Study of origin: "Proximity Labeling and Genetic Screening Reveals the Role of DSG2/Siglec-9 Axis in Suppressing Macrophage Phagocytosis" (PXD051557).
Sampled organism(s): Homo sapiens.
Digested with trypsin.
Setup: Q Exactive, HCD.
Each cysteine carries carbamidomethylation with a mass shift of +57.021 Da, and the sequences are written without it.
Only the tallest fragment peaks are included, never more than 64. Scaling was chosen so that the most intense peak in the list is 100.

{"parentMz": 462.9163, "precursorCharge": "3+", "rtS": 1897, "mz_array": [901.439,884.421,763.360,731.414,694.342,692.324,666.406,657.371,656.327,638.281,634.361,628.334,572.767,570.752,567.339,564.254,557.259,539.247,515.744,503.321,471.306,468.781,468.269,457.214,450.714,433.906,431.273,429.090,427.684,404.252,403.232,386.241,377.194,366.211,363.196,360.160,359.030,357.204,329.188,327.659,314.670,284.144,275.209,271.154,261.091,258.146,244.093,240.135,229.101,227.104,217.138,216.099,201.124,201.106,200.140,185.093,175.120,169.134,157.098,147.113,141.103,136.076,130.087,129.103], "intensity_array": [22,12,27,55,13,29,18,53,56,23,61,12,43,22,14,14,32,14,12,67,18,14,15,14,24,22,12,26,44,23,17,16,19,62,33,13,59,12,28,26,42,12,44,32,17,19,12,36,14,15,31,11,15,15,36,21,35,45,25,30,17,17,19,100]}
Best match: SPEKDVPMVEKK (99%)
Mods: none; Elemental formula: C60H103N15O20S; Backbone bonds with an ion: 9 of 11; Protein match: AP-3 complex subunit delta-1 (AP3D1, O14617); Residues: 829-840; Neutral mass: 1385.727 Da; Residues the ladder does not order: E3-D5
Peak assignments:
- y1-H2O, 129.10
- y1-NH3, 130.09
- y1, 147.11
- a2, 157.10
- b2, 185.09
- y2, 275.21
- y6-H2O^2+, 357.20
- int(MVE), 360.16
- y6^2+, 366.21
- b7^2+, 377.19
- y3-H2O, 386.24
- y3, 404.25
- y11^3+, 433.91
- int(PMVE), 457.21
- y4, 503.32
- b5-H2O, 539.25
- b5, 557.26
- a6, 628.33
- y5, 634.36
- b6, 656.33
- y6, 731.41
- b8, 884.42